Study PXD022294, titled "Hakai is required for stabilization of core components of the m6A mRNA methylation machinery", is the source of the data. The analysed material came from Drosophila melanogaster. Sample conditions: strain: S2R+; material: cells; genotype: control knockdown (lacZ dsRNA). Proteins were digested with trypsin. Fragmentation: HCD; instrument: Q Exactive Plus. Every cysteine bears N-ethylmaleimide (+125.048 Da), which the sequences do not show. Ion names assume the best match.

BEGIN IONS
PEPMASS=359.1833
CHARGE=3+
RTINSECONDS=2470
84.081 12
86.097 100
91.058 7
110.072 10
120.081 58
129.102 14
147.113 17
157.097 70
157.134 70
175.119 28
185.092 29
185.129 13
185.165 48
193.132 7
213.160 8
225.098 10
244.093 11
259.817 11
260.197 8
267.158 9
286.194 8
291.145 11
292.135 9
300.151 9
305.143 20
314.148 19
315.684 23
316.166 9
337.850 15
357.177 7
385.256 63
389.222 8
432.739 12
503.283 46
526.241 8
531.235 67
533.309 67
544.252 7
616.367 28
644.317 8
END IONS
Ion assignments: imm(L/I) = 86.097, imm(H) = 110.072, imm(F) = 120.081, y1+ = 175.119, y3++ = 193.132, prec-CH4SO+++ = 337.850, y3+ = 385.256, b5-H2O+ = 526.241, b5+ = 544.252
Best candidate: FSHATM(+15.99)PLR, 90%
Calculated monoisotopic mass: 1074.5280 Da | Precursor mass error: +0.0 ppm | Cleavages seen: 3 of 8 | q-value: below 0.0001 | Measured neutral mass: 1074.528 Da